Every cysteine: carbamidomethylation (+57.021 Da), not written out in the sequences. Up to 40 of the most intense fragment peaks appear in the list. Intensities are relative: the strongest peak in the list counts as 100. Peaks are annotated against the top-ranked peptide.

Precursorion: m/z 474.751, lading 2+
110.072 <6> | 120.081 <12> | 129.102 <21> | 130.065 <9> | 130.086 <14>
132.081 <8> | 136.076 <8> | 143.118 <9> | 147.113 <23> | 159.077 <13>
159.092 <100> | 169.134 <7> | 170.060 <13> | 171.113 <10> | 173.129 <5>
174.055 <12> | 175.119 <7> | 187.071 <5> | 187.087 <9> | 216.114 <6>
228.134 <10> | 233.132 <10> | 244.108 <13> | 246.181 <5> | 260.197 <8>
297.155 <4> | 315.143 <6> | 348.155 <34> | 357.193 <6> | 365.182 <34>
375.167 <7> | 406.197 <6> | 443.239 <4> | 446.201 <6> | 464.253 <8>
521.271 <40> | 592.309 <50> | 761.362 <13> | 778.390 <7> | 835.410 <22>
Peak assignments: 147.113 -> y1 +K; 365.182 -> y2 +W[Dioxidation]; 464.253 -> y3 +V; 521.271 -> y4 +G; 592.309 -> y5 +A; 778.390 -> y6 +W; 835.410 -> y7 +G; 171.113 -> b2 +LG; 357.193 -> b3 +W; 129.102 -> y1-18; 130.086 -> y1-17; 348.155 -> y2-17; 761.362 -> y6-17; 143.118 -> a2; 216.114 -> internal-GW-28; 228.134 -> internal-AGV; 244.108 -> internal-GW; 315.143 -> internal-GWA; 375.167 -> internal-GVW[Dioxidation]; 446.201 -> internal-AGVW[Dioxidation]; 159.092 -> imm W
Top hit: LGWAGVW[Dioxidation]K (90%)
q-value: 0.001 | Neutral mass: 947.487 Da

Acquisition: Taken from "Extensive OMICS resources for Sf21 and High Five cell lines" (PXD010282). Species listed for the study: Spodoptera frugiperda and Trichoplusia ni. Sample conditions: strain: Sf21; material: cells; extract: tryptic peptides, high pH reversed-phase prefractionated; method: MaxQuant Andromeda peak list, HCD FTMS. Protease for the digest: trypsin. Peaks come from MaxQuant's processed lists, in which most multiply charged fragments are given as 1+.